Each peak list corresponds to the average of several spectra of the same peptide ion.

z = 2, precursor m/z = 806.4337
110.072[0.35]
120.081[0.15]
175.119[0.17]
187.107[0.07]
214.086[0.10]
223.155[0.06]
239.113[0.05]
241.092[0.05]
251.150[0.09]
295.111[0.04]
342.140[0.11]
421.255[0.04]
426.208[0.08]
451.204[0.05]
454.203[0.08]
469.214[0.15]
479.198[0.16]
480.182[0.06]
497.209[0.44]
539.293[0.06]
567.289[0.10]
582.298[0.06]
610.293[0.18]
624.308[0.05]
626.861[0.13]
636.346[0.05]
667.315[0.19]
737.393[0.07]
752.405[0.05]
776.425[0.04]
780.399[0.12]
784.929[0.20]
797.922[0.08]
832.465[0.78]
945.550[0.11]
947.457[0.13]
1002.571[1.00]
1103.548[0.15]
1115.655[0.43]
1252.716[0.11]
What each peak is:
- 175.119: y1+
- 636.346: y5+
- 832.465: y7+
- 945.550: y8+
- 1002.571: y9+
- 1115.655: y10+
- 1252.716: y11+
- 626.861: y11++
- 497.209: b5+
- 610.293: b6+
- 667.315: b7+
- 780.399: b8+
- 241.092: b3-H2O+
- 342.140: b4-H2O+
- 479.198: b5-H2O+
- 469.214: a5+
- 582.298: a6+
- 752.405: a8+
- 797.922: parent-NH3++
- 223.155: internal-HL-CO
- 239.113: internal-TH
- 251.150: internal-HL
- 421.255: internal-HLGL
- 110.072: immonium H
- 120.081: immonium F
Proposed peptides:
#1 GGT(carb)THLGLPVFNTVR (99%)
Modifications: carbamylation on T3; Elemental formula: C71H114N22O21; Calculated mass: 1610.8529 Da; Intensity explained: 80%; Protein match: Succinate--CoA ligase [ADP-forming] subunit alpha (sucD, P0AGE9); Protein positions: 44-58; Order not fixed by the main ion series: G1-T4, P9-V10, F11-V14

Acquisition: The sample derives from Escherichia coli. How were the ions fragmented? By HCD.